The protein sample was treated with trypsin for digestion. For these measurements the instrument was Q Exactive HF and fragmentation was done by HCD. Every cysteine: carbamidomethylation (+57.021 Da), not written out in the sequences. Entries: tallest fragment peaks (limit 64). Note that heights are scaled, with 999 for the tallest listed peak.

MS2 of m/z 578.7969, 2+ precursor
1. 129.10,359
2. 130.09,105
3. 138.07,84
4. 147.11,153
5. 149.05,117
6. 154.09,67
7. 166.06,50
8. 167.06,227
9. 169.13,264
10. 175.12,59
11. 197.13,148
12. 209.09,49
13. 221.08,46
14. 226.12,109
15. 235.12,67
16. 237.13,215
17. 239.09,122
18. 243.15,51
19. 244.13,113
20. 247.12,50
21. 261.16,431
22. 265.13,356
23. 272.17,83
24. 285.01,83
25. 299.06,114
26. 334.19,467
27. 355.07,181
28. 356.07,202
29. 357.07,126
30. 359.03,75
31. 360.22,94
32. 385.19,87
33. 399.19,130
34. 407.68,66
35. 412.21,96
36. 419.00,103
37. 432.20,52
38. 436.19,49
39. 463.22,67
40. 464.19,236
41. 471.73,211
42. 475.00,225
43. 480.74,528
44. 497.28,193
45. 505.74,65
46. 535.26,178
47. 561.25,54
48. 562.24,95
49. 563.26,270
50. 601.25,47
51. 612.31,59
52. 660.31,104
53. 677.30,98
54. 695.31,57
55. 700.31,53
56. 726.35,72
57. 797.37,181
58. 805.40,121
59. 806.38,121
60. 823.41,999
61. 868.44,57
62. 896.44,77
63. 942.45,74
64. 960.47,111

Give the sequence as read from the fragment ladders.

For precursor m/z 578.7969 and charge 2+: neutral mass 1155.579 Da.

y ions read from the C-terminal end; the starting point is water plus a proton (19.018):
y1 147.11: +128.09 = K
y2 261.16: +114.05 = N
y3 360.22: +99.06 = V
y4 497.28: +137.06 = H
y5 612.31: +115.03 = D
y6 726.35: +114.04 = N
y7 823.41: +97.06 = P
y8 960.47: +137.06 = H
Subtract the last y ion from the whole peptide (MH+): 196.12 = a mass that would fit P + V

In the b series, reading runs from the N-terminus and begins at a proton (1.007):
b2 197.13: +196.12 = a mass that would fit P + V
b3 334.19: +137.06 = H
b? 660.31: +326.12 = maybe Y + Y
b? 797.37: +137.06 = H
b? 896.44: +99.07 = V
(MH+ - H2O) less the final b ion: 242.14 = a mass that would fit E + L/I, or K + N

What the steps support is {196.12}HPNDHVNK; they leave the rest open.

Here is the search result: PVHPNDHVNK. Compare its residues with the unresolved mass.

PV accounts for the 196.12 gap (calc. 196.121).
Its calculated mass is 1155.579 Da, and the precursor gives 1155.579.

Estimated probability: 99%
Interpreted peaks: 147.11 -> y1, 261.16 -> y2, 360.22 -> y3, 497.28 -> y4, 612.31 -> y5, 726.35 -> y6, 823.41 -> y7, 412.21 -> y7^2, 960.47 -> y8, 480.74 -> y8^2, 197.13 -> b2, 334.19 -> b3, 660.31 -> b6, 797.37 -> b7, 399.19 -> b7^2, 896.44 -> b8, 505.74 -> b9^2, 129.10 -> y1-H2O, 130.09 -> y1-NH3, 243.15 -> y2-H2O, 244.13 -> y2-NH3, 805.40 -> y7-H2O, 806.38 -> y7-NH3, 942.45 -> y8-H2O, 471.73 -> y8-H2O^2, 169.13 -> a2, 868.44 -> a8, 235.12 -> internal-HP, 237.13 -> internal-VH, 464.19 -> internal-HPND, 563.26 -> internal-PNDHV, 677.30 -> internal-PNDHVN